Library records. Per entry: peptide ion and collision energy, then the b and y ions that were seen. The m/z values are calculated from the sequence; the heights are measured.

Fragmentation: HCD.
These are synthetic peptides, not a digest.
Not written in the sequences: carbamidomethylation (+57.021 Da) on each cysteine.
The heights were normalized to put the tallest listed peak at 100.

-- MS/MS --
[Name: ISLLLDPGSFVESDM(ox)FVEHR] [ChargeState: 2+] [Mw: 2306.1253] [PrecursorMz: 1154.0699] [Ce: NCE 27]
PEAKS
175.119=4 y1
201.123=3 b2
312.178=5 y2
314.207=21 b3
427.292=27 b4
441.220=8 y3
540.376=3 b5
655.403=18 b6
826.872=100 y14++
834.393=7 y6
884.386=12 y15++
940.928=11 y16++
997.470=6 y17++
1036.452=9 y8
1054.012=4 y18++
1097.528=3 y19++
1165.494=11 y9
1264.563=8 y10
1411.631=6 y11
1555.685=3 y13
1652.737=66 y14
1767.764=14 y15
1880.848=3 y16

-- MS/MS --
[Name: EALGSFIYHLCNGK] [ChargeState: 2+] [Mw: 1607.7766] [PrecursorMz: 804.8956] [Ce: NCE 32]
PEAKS
147.113=11 y1
201.087=77 b2
204.134=20 y2
314.171=7 b3
318.177=21 y3
371.193=7 b4
458.225=6 b5
478.208=49 y4
502.753=6 y8++
576.287=11 y9++
591.292=57 y5
605.293=9 b6
619.803=12 y10++
648.314=39 y11++
704.856=41 y12++
718.377=7 b7
728.351=74 y6
891.414=100 y7
1004.498=45 y8
1018.499=10 b9
1151.567=41 y9
1238.599=25 y10
1295.620=63 y11
1408.704=11 y12

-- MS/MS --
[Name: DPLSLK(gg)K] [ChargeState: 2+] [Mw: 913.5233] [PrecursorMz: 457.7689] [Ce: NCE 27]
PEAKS
147.113=13 y1
213.087=28 b2
326.171=19 b3
351.729=5 y5++
389.251=22 y2
400.255=37 y6++
413.203=9 b4
502.335=26 y3
526.287=1 b5
589.367=100 y4
702.451=41 y5
768.425=3 b6
799.504=2 y6

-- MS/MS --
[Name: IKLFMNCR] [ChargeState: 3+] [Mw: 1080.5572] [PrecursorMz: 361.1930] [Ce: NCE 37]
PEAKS
175.119=77 y1
242.186=27 b2
335.150=69 y2
355.270=8 b3
449.193=100 y3
502.339=8 b4
580.233=42 y4
727.301=58 y5
840.385=27 y6

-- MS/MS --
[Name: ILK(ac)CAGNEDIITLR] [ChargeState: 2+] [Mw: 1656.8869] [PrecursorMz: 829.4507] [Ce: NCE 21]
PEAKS
175.119=8 y1
227.175=5 b2
288.203=6 y2
389.251=30 y3
397.281=44 b3
502.335=18 y4
557.312=10 b4
615.419=5 y5
628.349=13 b5
685.370=3 b6
716.367=100 y12++
730.446=7 y6
772.909=15 y13++
799.413=4 b7
859.488=7 y7
928.456=4 b8
973.531=6 y8
1030.553=37 y9
1043.483=5 b9
1101.590=32 y10
1156.567=10 b10
1261.620=58 y11
1269.651=11 b11
1370.698=3 b12
1431.726=8 y12
1483.782=3 b13

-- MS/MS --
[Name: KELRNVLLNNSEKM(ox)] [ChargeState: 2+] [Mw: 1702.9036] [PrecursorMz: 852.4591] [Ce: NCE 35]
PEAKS
166.053=38 y1
258.145=12 b2
294.148=100 y2
371.229=4 b3
423.191=12 y3
427.266=12 b7++
483.808=12 b8++
510.223=17 y4
527.330=15 b4
540.830=12 b9++
597.851=17 b10++
641.373=31 b5
705.889=21 b12++
723.890=12 y12++
738.309=12 y6
740.441=25 b6
769.936=29 b13++
788.412=8 y13++
851.393=8 y7
853.525=54 b7
964.477=4 y8
966.609=48 b8
1080.652=27 b9
1194.695=21 b10
1281.727=10 b11
1410.770=19 b12

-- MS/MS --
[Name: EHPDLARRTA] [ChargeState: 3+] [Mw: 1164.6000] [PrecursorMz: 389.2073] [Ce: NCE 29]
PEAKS
267.109=11 b2
344.217=25 y6++
401.730=3 y7++
450.257=100 y8++
518.786=1 y9++

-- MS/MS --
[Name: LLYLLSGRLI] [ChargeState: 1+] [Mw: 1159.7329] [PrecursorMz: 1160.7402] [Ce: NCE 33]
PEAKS
227.175=35 b2
245.186=2 y2
390.239=100 b3
401.287=4 y3
458.309=9 y4
503.323=41 b4
545.341=11 y5
616.407=12 b5
658.425=8 y6
703.439=4 b6
771.509=4 y7
916.561=43 b8
934.572=11 y8
1029.646=11 b9
1047.656=82 y9

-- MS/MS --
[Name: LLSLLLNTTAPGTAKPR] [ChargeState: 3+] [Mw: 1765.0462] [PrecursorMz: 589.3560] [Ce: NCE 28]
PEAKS
227.175=40 b2
272.172=8 y2
314.207=35 b3
363.716=29 y7++
399.235=7 y8++
400.267=2 y3
427.292=17 b4
449.759=5 y9++
471.304=3 y4
500.283=11 y10++
540.376=8 b5
557.304=36 y11++
572.352=2 y5
613.846=54 y12++
629.373=5 y6
653.460=1 b6
670.388=45 y13++
726.426=71 y7
726.930=14 y14++
770.446=100 y15++
797.463=20 y8
826.988=11 y16++
898.510=14 y9
999.558=9 y10
1113.601=11 y11
1226.685=3 y12

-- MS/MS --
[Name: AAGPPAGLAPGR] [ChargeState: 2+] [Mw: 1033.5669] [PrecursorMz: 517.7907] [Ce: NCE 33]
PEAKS
143.081=5 b2
175.119=2 y1
200.103=5 b3
297.156=3 b4
329.193=15 y3
369.716=21 y8++
394.208=3 b5
400.230=13 y4
418.243=76 y9++
446.754=4 y10++
465.246=3 b6
513.314=7 y5
570.336=33 y6
635.351=1 b8
641.373=21 y7
738.426=100 y8
835.478=7 y9
892.500=9 y10